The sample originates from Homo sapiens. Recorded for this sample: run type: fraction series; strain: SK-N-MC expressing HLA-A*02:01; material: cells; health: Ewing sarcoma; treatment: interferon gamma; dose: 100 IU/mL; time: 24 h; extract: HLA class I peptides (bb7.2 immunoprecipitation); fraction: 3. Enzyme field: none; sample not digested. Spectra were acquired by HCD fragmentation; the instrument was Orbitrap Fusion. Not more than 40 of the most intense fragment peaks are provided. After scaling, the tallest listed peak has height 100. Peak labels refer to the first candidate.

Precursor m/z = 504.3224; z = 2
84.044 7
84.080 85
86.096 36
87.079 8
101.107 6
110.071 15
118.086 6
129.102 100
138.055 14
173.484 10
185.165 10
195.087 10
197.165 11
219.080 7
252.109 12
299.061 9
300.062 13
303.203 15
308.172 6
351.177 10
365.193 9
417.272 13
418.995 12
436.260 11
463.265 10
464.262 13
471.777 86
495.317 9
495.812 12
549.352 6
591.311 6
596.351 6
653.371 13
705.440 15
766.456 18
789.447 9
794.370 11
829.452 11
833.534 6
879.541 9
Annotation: 118.086 (y1 +V) | 303.203 (y3 +KG) | 596.351 (y6 +HGV) | 653.371 (y7 +G) | 766.456 (y8 +I) | 879.541 (y9 +L) | 549.352 (b5) | 705.440 (b7 +GV) | 833.534 (b8 +K) | 417.272 (b8++) | 101.107 (a1) | 495.317 (p-H2O++) | 495.812 (p-NH3++) | 252.109 (int. GHG) | 308.172 (int. IGH) | 351.177 (int. GHGV) | 365.193 (int. IGHG) | 84.080 (immonium K-NH3) | 86.096 (immonium L/I) | 110.071 (immonium H)
Match: KLIGHGVKGV
ID confidence: very strong, 99%
PTMs: none; Elemental formula: C46H82N14O11; Calculated monoisotopic mass: 1006.6287 Da; Mass error: +1.5 ppm; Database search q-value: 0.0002; Source protein: Guanylate-binding protein 6 (GBP6, Q6ZN66); Protein's organism: Homo sapiens